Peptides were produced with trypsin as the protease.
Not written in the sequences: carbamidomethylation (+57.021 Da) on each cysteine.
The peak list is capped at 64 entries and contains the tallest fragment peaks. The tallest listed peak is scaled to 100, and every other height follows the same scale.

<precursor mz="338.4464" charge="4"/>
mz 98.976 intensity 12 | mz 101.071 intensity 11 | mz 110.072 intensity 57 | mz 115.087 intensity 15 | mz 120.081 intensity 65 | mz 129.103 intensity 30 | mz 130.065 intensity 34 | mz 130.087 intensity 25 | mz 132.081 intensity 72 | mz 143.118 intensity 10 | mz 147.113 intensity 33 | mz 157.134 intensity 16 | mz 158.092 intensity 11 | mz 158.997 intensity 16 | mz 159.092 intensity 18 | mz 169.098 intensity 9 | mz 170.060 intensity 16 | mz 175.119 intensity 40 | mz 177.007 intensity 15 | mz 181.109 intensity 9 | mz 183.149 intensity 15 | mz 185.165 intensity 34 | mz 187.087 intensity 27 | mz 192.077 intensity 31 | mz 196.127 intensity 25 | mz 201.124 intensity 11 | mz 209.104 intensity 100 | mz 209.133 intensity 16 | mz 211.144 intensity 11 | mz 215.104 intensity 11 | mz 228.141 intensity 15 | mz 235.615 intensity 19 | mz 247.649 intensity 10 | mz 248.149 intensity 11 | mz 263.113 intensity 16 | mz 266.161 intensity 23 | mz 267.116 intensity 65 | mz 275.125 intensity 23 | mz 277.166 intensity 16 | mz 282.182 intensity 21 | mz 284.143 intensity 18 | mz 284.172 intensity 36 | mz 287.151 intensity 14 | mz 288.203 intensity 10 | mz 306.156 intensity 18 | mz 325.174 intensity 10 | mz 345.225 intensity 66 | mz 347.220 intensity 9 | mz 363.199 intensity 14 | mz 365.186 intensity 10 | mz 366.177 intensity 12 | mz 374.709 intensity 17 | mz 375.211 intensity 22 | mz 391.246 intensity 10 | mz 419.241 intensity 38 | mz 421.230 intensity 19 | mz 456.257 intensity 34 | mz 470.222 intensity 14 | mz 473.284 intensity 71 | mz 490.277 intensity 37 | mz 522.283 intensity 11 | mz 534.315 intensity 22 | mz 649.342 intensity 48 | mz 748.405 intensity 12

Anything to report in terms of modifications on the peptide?
None.

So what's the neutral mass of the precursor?
1349.756 Da, i.e. (m/z − 1.00728) × 4.

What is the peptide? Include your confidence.
- AHPLALVDLHHK: secure, 99%

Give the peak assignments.
110.072 (H immonium), 129.103 (y1-H2O), 130.087 (y1-NH3), 147.113 (y1), 181.109 (a2), 209.104 (b2), 266.161 (y2-H2O), 282.182 (internal PLA), 284.172 (y2), 306.156 (b3), 325.174 (y5++), 366.177 (internal DLH), 374.709 (y6++), 391.246 (a4), 419.241 (b4), 421.230 (y3), 490.277 (b5), 534.315 (y4), 649.342 (y5), 748.405 (y6)